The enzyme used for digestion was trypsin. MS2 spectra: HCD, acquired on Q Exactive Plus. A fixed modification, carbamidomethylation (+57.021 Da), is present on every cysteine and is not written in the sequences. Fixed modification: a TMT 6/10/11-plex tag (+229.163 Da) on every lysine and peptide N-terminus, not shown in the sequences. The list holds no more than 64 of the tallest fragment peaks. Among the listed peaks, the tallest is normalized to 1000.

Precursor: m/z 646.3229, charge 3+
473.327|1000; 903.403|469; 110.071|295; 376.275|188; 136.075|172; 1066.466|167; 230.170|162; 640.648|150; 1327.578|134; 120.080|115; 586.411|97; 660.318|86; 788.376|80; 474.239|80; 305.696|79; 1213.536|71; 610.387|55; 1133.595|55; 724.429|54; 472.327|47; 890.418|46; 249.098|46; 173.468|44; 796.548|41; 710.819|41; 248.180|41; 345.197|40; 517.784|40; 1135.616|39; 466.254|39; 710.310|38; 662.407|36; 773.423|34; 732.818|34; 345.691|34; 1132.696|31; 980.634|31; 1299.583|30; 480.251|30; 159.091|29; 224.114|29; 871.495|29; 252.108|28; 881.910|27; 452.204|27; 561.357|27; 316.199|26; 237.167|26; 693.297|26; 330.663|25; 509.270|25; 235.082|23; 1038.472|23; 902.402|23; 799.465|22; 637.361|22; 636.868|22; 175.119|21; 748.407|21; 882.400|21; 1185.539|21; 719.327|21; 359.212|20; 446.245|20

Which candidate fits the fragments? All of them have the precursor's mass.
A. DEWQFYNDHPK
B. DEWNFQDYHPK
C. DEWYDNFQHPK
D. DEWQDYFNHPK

It is D, DEWQDYFNHPK.

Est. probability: 99%
Assignments: 473.327 y2; 903.403 b5; 110.071 imm. H; 376.275 y1; 136.075 imm. Y; 1066.466 b6; 230.170 whole tag; 640.648 parent-NH3+++; 1327.578 b8; 120.080 imm. F; 660.318 b3; 788.376 b4; 474.239 b2; 305.696 y3++; 1213.536 b7; 610.387 y3; 724.429 y4; 345.197 b1; 517.784 y6++; 732.818 b9++; 1299.583 a8; 159.091 imm. W; 224.114 int. NH-CO; 871.495 y5; 252.108 int. NH; 237.167 y2++; 509.270 y6-NH3++; 1038.472 a6; 1185.539 a7; 446.245 a2